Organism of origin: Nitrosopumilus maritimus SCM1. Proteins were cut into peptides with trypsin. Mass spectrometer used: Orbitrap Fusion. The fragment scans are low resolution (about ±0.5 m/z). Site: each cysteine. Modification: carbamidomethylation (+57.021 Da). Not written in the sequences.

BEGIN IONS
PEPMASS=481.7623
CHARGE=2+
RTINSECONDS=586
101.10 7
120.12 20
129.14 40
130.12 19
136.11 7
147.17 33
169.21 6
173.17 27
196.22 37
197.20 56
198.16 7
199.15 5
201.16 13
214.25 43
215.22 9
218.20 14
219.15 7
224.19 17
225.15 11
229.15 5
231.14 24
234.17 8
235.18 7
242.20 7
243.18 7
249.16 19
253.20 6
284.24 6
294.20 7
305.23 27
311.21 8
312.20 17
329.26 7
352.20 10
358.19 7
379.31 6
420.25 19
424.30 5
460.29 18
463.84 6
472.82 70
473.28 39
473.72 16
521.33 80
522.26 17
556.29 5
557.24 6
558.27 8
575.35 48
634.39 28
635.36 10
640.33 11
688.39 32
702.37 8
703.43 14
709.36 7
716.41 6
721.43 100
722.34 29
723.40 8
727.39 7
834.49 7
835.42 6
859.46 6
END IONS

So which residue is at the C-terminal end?
That is lysine (K).

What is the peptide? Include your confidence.
QISLTDSAK
Match confidence: 0.99

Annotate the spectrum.
101.10 (a1); 129.14 (y1-H2O); 147.17 (y1); 201.16 (y2-NH3); 214.25 (a2); 218.20 (y2); 224.19 (b2-H2O); 242.20 (b2); 305.23 (y3); 311.21 (b3-H2O); 312.20 (b3-NH3); 329.26 (b3); 352.20 (y7-H2O++); 420.25 (y4); 424.30 (b4-H2O); 472.82 (parent-H2O++); 521.33 (y5); 522.26 (y5 isotope); 634.39 (y6); 635.36 (y6 isotope); 640.33 (b6-H2O); 703.43 (y7-H2O); 721.43 (y7); 722.34 (y7 isotope); 727.39 (b7-H2O); 834.49 (y8)